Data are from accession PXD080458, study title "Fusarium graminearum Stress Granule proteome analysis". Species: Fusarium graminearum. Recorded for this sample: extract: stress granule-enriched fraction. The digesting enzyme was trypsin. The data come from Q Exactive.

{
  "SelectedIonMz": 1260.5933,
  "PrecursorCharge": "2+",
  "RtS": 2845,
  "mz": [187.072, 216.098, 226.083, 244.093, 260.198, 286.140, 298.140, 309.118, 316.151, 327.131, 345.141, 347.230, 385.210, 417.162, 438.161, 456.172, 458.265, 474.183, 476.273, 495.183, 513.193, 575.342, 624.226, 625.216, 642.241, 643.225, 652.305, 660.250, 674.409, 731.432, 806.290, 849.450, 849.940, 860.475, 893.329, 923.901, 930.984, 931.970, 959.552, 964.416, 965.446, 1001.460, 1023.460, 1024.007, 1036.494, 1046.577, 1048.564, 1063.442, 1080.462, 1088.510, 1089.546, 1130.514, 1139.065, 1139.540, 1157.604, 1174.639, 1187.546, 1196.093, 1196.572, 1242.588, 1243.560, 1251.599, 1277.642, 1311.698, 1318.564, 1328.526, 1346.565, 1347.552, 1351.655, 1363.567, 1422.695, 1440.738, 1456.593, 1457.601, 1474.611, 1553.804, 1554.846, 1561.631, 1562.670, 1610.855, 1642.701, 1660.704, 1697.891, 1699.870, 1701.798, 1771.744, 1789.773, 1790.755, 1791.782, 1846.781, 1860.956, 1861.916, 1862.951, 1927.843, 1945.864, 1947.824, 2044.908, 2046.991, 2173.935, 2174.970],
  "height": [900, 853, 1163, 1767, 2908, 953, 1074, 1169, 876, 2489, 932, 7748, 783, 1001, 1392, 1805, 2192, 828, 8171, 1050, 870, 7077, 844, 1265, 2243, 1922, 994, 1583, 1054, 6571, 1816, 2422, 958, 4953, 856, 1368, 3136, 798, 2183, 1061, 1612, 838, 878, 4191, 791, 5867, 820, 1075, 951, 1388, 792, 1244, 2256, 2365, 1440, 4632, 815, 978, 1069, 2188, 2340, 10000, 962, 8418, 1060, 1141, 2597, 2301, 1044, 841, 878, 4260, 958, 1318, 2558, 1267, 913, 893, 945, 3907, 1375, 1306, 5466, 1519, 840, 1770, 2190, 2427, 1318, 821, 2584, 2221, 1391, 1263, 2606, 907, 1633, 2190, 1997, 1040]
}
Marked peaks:
y2: 260.198
y3: 347.230
y4: 476.273
y5: 575.342
y6: 674.409
y7: 731.432
y8: 860.475
y9: 959.552
y10: 1046.577
y11: 1174.639
y12: 1311.698
y13: 1440.738
y14: 1553.804
y15: 1610.855
y16: 1697.891
y16²⁺: 849.450
y17: 1860.956
y17²⁺: 930.984
y19: 2046.991
y19²⁺: 1024.007
y20²⁺: 1088.510
y21²⁺: 1139.065
b2: 244.093
b3: 345.141
b4: 474.183
b6: 660.250
b10: 1080.462
b12: 1346.565
b13: 1474.611
b14: 1561.631
b15: 1660.704
b16: 1789.773
b17: 1846.781
b17²⁺: 923.901
b18: 1945.864
b19: 2044.908
b20: 2173.935
b22²⁺: 1187.546
y4-H2O: 458.265
y11-NH3: 1157.604
y13-H2O: 1422.695
y21-NH3²⁺: 1130.514
b2-H2O: 226.083
b3-H2O: 327.131
b4-H2O: 456.172
b5-H2O: 513.193
b6-H2O: 642.241
b6-NH3: 643.225
b7-NH3: 806.290
b8-NH3: 893.329
b10-NH3: 1063.442
b12-H2O: 1328.526
b13-H2O: 1456.593
b13-NH3: 1457.601
b15-H2O: 1642.701
b16-H2O: 1771.744
b18-H2O: 1927.843
b18-H2O²⁺: 964.416
a2: 216.098
a12: 1318.564
p-H2O²⁺: 1251.599
int. EG: 187.072
int. VEG: 286.140
int. SVE-H2O: 298.140
int. SVE: 316.151
int. VEGV: 385.210
int. TEGE: 417.162
Peptide matches:
  ENTEGEYSGLEHQSVEGVVESLK [99%]
Modifications: none | Elemental formula: C106H166N28O43 | Monoisotopic mass: 2519.1664 Da | Error: +2.3 ppm | Bonds covered: 20 of 22 | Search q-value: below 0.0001 | Observed mass: 2519.172 Da | Residues the ladder does not order: E1-N2, G5-E6